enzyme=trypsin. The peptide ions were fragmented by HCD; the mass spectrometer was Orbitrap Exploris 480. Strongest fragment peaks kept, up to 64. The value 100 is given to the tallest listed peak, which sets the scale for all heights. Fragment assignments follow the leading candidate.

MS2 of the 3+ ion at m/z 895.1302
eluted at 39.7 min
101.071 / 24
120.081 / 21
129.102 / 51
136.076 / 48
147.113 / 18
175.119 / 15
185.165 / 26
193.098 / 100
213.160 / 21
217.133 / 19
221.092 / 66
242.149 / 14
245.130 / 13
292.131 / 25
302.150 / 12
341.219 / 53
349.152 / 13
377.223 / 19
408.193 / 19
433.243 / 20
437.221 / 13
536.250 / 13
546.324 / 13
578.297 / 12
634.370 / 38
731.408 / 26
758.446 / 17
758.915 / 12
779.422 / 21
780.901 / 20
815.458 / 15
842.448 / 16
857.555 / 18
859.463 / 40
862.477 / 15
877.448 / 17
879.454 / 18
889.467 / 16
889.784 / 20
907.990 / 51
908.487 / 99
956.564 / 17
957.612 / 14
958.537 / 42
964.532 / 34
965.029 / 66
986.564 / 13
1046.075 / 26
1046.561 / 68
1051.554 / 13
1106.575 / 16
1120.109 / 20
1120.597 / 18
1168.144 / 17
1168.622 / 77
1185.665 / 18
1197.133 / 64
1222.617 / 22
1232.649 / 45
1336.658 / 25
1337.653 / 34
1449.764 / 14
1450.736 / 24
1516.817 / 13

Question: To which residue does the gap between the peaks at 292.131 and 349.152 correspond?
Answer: The gap comes to 57.021. The residue that fits is glycine (G), residue mass 57.021.

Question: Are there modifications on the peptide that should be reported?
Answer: The answer is no.

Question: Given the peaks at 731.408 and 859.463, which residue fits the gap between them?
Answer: A difference of 128.055 is observed; it matches glutamine (Q), residue mass 128.059.

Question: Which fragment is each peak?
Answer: 101.071 = immonium Q; 120.081 = immonium F; 129.102 = y1-18; 136.076 = immonium Y; 147.113 = y1; 193.098 = a2; 221.092 = b2; 292.131 = b3; 302.150 = internal GPF; 349.152 = b4; 408.193 = internal PFY; 433.243 = y4; 546.324 = y5; 578.297 = internal PFYLG; 731.408 = y7; 842.448 = y8-17; 859.463 = y8; 907.990 = y17^2+; 908.487 = y17^2+ isotope; 958.537 = y9; 964.532 = y18^2+; 965.029 = y18^2+ isotope; 1185.665 = y11

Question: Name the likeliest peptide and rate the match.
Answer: GYAGPFYLGEISDKNIVQNALNTAK
Conf.: very high, 99%
Probably co-isolated: VIQINGNFDEALVMVK, charge 2, m/z 895.48; its peaks: 213.160 = b2; 341.219 = b3; 377.223 = y3; 1051.554 = y9; 1222.617 = y11; 1336.658 = y12